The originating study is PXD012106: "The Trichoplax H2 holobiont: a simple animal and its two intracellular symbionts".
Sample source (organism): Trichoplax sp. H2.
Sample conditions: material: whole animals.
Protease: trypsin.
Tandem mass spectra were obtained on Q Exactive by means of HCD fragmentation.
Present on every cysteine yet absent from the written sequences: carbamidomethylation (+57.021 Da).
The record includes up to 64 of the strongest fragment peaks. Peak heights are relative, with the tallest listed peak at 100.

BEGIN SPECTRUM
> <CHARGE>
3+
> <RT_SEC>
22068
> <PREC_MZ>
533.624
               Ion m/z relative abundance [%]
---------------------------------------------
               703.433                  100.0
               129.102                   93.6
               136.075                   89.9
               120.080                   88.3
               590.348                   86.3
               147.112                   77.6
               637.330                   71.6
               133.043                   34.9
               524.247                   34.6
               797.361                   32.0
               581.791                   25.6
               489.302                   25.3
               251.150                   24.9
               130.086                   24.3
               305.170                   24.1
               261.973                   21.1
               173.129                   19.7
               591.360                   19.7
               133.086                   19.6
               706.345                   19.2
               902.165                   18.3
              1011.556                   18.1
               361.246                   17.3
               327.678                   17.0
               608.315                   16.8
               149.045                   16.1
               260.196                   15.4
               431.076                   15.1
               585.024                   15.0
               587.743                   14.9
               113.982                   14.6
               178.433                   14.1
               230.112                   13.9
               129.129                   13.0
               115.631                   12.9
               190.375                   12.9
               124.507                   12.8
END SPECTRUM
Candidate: SLHDALCVLTQTIK [99%]
Matched intensity: 56%
Bonds covered: 9 of 13
From protein: T-complex protein 1 subunit beta (TRIADDRAFT_61824, B3SC24)
Position in protein: 420-433
Order not fixed by the main ion series: S1-A5
Assignments: 129.10: y1-H2O, 130.09: y1-NH3, 133.04: Imm-C(cam), 147.11: y1, 173.13: a2, 230.11: int TQ, 251.15: int LH, 260.20: y2, 361.25: y3, 489.30: y4, 524.25: b5, 590.35: y5, 637.33: b6, 703.43: y6, 797.36: b7